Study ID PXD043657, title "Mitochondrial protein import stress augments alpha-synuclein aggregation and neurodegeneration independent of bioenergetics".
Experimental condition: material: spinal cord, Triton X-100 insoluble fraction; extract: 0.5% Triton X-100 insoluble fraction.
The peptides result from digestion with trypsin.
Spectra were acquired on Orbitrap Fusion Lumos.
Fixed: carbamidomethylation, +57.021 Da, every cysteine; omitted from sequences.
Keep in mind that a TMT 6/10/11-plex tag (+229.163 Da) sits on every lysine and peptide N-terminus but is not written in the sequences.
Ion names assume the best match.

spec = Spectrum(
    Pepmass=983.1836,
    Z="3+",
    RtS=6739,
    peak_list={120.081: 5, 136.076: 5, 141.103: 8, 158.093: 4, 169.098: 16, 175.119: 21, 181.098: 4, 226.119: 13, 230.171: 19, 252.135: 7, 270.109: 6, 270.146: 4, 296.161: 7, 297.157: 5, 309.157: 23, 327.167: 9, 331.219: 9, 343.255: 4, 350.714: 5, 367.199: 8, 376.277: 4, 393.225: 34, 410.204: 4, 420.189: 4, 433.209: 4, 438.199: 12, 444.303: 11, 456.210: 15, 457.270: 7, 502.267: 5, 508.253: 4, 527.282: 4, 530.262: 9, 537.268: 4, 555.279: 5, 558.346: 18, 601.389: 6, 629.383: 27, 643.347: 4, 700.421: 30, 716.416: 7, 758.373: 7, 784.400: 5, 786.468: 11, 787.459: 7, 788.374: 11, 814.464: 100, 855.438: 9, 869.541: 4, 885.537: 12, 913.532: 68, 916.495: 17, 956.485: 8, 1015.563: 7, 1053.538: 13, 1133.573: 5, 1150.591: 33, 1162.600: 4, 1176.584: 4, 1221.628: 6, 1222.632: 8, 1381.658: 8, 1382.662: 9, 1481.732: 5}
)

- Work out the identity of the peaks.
  immonium F 120.08 | immonium Y 136.08 | internal PA-CO 141.10 | y1-NH3+ 158.09 | internal PA 169.10 | y1+ 175.12 | internal PAG 226.12 | cleaved tag 230.17 | internal PTA-H2O 252.14 | internal PTA 270.15 | internal PPT 296.16 | internal PAGT 327.17 | b1+ 331.22 | internal APPT 367.20 | y3+ 393.23 | internal PTAY 433.21 | b2+ 444.30 | internal PAGTE 456.21 | y4+ 508.25 | internal PPTAY 530.26 | internal PAGTEV 555.28 | b3+ 558.35 | a4+ 601.39 | b4+ 629.38 | internal PPTAYI 643.35 | b5+ 700.42 | y6+ 784.40 | a6+ 786.47 | b6+ 814.46 | y7+ 855.44 | a7+ 885.54 | b7+ 913.53 | y8+ 956.49 | y9+ 1053.54 | y10-NH3+ 1133.57 | y10+ 1150.59 | y11+ 1221.63 | y11+ 13C 1222.63 | y12+ 1381.66 | y12+ 13C 1382.66

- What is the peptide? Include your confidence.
  TLNAANVPAGTEVVCAPPTAYIDFAR
Reliability: 0.99

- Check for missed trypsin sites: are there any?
  None present.

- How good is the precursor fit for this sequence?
  The computed m/z is 983.1777; the error is therefore +6.0 ppm.

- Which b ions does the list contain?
  b1, b2, b3, b4, b5, b6 and b7.